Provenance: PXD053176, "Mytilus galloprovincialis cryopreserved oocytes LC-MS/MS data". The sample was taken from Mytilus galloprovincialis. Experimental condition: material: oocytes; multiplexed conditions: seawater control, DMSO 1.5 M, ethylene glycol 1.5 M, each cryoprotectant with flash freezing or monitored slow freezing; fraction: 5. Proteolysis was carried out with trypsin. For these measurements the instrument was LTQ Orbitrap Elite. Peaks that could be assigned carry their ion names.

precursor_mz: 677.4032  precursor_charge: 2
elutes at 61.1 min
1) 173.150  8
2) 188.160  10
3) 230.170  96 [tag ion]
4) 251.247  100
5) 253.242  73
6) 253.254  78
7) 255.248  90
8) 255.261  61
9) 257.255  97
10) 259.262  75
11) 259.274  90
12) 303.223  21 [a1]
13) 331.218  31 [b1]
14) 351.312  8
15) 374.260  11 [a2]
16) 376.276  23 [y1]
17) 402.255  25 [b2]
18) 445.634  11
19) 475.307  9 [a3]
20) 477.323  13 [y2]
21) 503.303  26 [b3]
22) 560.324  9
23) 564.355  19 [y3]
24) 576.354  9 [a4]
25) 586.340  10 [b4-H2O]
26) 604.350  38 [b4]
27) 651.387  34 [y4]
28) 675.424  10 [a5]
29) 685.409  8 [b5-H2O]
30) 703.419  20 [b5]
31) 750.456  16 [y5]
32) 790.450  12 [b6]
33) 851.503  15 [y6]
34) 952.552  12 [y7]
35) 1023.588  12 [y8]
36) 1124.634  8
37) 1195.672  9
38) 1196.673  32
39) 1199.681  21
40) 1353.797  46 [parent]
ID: [TMT6plex]-TATTVSSTK[TMT6plex] [very strong]
Mods: a TMT 6/10/11-plex tag on the N-terminus and a TMT 6/10/11-plex tag on K9 | Elemental formula: C52[13C]8H106N12[15N]2O20 | Mass error: +0.1 ppm